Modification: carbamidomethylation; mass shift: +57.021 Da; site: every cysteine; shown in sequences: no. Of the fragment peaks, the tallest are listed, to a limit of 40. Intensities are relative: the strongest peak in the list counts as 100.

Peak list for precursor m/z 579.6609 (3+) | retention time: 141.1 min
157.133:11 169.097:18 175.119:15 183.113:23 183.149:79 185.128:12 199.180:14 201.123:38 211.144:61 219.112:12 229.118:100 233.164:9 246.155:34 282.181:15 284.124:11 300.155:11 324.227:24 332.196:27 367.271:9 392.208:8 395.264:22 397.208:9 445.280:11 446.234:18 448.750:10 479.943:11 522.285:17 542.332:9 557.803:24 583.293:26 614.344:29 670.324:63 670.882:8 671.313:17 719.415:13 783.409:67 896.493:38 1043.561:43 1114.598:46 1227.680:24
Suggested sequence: LDAPIIAFILSHAEAR
How sure: high, 99%
Mods: none; Monoisotopic mass: 1735.9621 Da; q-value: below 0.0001; Source protein: 3-methylmercaptopropionyl-CoA ligase (SPO0677, Q5LVM3); Protein positions: 105-120; Protein's organism: Ruegeria pomeroyi; Precursor neutral mass: 1735.961 Da; Stretches of unproven order: L1-D2, A13-E14
Matched peaks: 157.133 [int IA-CO], 169.097 [int AP], 175.119 [y1], 183.149 [int PI-CO], 185.128 [int IA], 201.123 [a2], 211.144 [int PI], 219.112 [int AF], 229.118 [b2], 246.155 [y2], 282.181 [int API], 284.124 [int DAP], 300.155 [b3], 324.227 [int PII], 332.196 [int IAF], 392.208 [y7 2+], 395.264 [int APII], 397.208 [b4], 445.280 [int IIAF], 446.234 [y4], 448.750 [y8 2+], 479.943 [y13 3+], 522.285 [y9 2+], 542.332 [int PIIAF], 557.803 [y10 2+], 583.293 [y5], 614.344 [y11 2+], 670.324 [y6], 670.882 [y12 2+], 719.415 [y13 2+], 783.409 [y7], 896.493 [y8], 1043.561 [y9], 1114.598 [y10], 1227.680 [y11]

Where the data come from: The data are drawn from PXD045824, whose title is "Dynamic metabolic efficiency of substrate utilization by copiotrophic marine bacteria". Species in the dataset: Alteromonas macleodii and Ruegeria pomeroyi DSS-3. Sample conditions: strain: DSS-3; material: cells; medium: acetate. Enzyme: trypsin. Data were collected on Orbitrap Fusion.